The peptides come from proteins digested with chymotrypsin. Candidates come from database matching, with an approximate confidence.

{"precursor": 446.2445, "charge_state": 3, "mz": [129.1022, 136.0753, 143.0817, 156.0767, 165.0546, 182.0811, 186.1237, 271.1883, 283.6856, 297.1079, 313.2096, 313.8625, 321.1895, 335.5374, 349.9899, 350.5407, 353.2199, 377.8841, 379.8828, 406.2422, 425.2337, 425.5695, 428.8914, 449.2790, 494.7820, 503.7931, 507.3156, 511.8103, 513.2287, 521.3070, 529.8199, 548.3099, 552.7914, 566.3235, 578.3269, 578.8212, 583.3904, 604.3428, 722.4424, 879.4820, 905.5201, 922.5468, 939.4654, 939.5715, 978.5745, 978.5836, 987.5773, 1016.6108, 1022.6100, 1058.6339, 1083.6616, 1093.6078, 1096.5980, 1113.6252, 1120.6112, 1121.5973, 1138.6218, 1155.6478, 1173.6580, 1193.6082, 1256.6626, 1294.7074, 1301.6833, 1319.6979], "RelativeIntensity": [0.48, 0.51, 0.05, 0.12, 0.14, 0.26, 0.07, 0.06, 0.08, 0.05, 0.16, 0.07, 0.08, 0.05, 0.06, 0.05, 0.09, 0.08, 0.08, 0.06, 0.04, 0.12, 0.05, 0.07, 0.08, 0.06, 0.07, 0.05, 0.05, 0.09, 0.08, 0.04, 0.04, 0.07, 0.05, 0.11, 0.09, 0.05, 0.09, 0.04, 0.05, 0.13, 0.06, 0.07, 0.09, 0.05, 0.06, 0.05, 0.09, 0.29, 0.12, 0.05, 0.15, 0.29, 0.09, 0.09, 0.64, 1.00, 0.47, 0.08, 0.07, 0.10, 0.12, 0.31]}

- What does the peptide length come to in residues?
  Its length is 10 residues.

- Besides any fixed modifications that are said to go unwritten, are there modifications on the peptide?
  No reportable modification.

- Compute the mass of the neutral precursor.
  Neutral mass = 3 × (m/z − 1.00728) = 1335.712 Da.

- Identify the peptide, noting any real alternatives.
  - RRRREGKTDY [firm]

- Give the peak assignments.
  1155.65 = b9, 1138.62 = b9-NH3, 136.08 = immonium Y, 182.08 = y1, 313.21 = b2, 922.55 = b7-NH3, 1022.61 = b8-H2O, 939.57 = b7, 406.24 = b6²⁺, 297.11 = y2, 511.81 = b8-H2O²⁺, 578.33 = b9²⁺

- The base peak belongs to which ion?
  At m/z 1155.6478 the ion is b9, which denotes the first 9 residues (RRRREGKTD), charge 1+.

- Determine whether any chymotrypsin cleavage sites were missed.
  No missed sites.

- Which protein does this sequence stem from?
  Large ribosomal subunit protein uL18 (rpl-5, P49405), residues 21 to 30.